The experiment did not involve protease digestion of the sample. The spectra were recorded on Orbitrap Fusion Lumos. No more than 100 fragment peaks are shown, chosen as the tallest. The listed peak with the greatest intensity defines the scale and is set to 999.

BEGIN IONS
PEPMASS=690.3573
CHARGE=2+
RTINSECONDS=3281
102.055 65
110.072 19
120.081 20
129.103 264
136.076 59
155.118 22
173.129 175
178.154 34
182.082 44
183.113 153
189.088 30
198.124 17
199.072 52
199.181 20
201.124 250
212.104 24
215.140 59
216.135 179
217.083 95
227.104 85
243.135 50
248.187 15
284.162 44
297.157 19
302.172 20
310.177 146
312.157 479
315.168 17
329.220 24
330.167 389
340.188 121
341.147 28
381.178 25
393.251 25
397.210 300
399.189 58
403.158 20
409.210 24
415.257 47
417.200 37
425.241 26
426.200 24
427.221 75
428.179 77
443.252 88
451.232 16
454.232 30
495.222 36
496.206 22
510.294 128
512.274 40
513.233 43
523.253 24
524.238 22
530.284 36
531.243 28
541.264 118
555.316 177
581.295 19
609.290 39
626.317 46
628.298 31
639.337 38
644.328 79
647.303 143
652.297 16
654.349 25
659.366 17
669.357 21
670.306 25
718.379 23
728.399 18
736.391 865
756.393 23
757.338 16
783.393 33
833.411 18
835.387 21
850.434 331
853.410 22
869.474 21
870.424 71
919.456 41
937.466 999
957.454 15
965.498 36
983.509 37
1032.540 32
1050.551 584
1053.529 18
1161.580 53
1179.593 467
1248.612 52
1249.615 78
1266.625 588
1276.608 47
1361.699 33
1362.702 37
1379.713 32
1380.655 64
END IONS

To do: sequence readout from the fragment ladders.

The precursor at m/z 690.3573, charge 2+, has a neutral mass of 1378.700 Da.

Starting from water plus a proton (19.018), the y series reads from the C-terminus:
y1 182.082: +163.064 = Y
y2 310.177: +128.095 = K
y3 397.210: +87.033 = S
y4 510.294: +113.084 = L/I
y5 639.337: +129.043 = E
y6 736.391: +97.054 = P
y7 850.434: +114.043 = N
y8 937.466: +87.032 = S
y9 1050.551: +113.085 = L/I
y10 1179.593: +129.042 = E
y11 1266.625: +87.032 = S
Step from the final y ion to the whole peptide (MH+): 113.08 = L/I

From the N-terminus, the b series, with one proton (1.007) as its origin:
b2 201.124: +200.117 = a gap that fits L/I + S, or T + V (order open)
b3 330.167: +129.043 = E
b4 443.252: +113.085 = L/I
b5 530.284: +87.032 = S
b6 644.328: +114.044 = N
b8 870.424: +226.096 = a gap that fits E + P (order open)
b9 983.509: +113.085 = L/I
Step from the final b ion to the whole peptide (MH+ - H2O): 378.19 = an unread stretch

The peptide assignment is LSELSNPEISKY, for which the calculated mass is 1378.698 Da. Note that the steps do not separate L from I.

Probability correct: 99%
Labelled peaks:
102.06: imm(E)
136.08: imm(Y)
173.13: a2
182.08: y1
183.11: b2-H2O
189.09: internal-SE-CO
198.12: internal-SK-H2O
199.07: internal-SE-H2O
201.12: b2
212.10: internal-NP
215.14: internal-EL-CO
216.14: internal-SK
217.08: internal-SE
227.10: internal-PE
243.14: internal-EL
297.16: internal-LSN-H2O
302.17: a3
310.18: y2
312.16: b3-H2O
315.17: internal-LSN
329.22: internal-ISK
330.17: b3
340.19: internal-PEI
341.15: internal-NPE
397.21: y3
415.26: a4
417.20: internal-SELS
425.24: b4-H2O
427.22: internal-PEIS
428.18: internal-SNPE
443.25: b4
454.23: internal-NPEI
510.29: y4
512.27: b5-H2O
530.28: b5
555.32: internal-PEISK
581.30: y10-H2O++
626.32: b6-H2O
639.34: y5
644.33: b6
718.38: y6-H2O
736.39: y6
833.41: y7-NH3
850.43: y7
870.42: b8
919.46: y8-H2O
937.47: y8
965.50: b9-H2O
983.51: b9
1032.54: y9-H2O
1050.55: y9
1161.58: y10-H2O
1179.59: y10
1248.61: y11-H2O
1249.62: y11-H2O iso1
1266.63: y11
1379.71: prec